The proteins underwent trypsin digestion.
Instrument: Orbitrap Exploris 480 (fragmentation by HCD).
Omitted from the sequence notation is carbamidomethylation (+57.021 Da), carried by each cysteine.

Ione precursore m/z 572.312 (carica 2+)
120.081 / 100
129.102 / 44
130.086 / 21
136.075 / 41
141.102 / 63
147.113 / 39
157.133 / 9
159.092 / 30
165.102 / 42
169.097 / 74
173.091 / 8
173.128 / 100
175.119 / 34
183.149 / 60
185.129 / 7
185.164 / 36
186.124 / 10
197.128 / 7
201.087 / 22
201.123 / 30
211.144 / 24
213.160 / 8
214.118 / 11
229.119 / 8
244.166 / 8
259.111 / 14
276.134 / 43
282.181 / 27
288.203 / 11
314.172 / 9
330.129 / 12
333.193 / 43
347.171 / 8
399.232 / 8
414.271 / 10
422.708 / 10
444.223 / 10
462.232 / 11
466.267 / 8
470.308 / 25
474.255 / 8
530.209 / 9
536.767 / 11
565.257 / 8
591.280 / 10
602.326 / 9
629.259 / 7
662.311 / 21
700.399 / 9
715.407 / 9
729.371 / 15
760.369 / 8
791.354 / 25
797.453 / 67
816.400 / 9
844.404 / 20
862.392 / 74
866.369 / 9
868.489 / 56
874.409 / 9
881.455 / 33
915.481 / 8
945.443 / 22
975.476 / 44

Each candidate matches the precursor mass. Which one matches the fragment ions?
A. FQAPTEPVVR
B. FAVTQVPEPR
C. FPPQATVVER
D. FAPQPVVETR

Candidate A. Matching the b and y ions to the spectrum gives 9 for A, 1 for B, 1 for C and 3 for D.

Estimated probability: 0.99
Fragment ions:
  175.119 y1 +R
  470.308 y4 +PVV
  700.399 y6 +TE
  797.453 y7 +P
  399.232 y7++
  868.489 y8 +A
  276.134 b2 +FQ
  347.171 b3 +A
  444.223 b4 +P
  259.111 b2-NH3
  120.081 imm F